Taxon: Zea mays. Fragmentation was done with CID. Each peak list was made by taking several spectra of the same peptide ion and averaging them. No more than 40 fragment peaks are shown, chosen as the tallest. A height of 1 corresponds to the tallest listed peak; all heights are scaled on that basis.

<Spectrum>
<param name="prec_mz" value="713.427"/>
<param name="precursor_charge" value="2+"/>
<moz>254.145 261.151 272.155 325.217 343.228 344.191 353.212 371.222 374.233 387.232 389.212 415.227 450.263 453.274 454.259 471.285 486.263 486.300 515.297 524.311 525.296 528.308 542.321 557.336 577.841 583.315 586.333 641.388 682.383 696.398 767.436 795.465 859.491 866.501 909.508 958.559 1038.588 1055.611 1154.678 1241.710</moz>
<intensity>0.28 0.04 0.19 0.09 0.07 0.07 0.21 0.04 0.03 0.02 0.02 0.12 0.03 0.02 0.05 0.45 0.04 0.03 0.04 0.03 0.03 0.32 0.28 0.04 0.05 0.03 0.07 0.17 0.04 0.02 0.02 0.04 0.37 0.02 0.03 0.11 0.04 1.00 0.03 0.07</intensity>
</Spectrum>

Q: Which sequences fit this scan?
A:
- ALSVPVFAVAPLNK	99%

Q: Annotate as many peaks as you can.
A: 261.151: y2+, 374.233: y3+, 471.285: y4+, 542.321: y5+, 641.388: y6+, 859.491: y8+, 958.559: y9+, 1055.611: y10+, 528.308: y10++, 1154.678: y11+, 577.841: y11++, 1241.710: y12+, 272.155: b3+, 371.222: b4+, 453.274: y4-H2O+, 454.259: y4-NH3+, 525.296: y5-NH3+, 1038.588: y10-NH3+, 254.145: b3-H2O+, 353.212: b4-H2O+, 450.263: b5-H2O+, 696.398: b7-H2O+, 767.436: b8-H2O+, 866.501: b9-H2O+, 343.228: a4+, 344.191: internal PVF, 389.212: internal FAVA, 415.227: internal PVFA

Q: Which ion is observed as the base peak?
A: Peak at m/z 1055.611, assigned y10+: the last 10 residues (PVFAVAPLNK), charge 1+.

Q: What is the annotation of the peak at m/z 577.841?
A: That's y11++ at m/z 577.841, in other words the last 11 residues (VPVFAVAPLNK), charge 2+.

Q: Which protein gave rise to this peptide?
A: DIMBOA UDP-glucosyltransferase BX9 (BX9, B4G072), residues 227 to 240; it is shared, with other genes numbering 1.

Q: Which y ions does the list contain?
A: y2, y3, y4, y5, y6, y8, y9, y10, y11 and y12.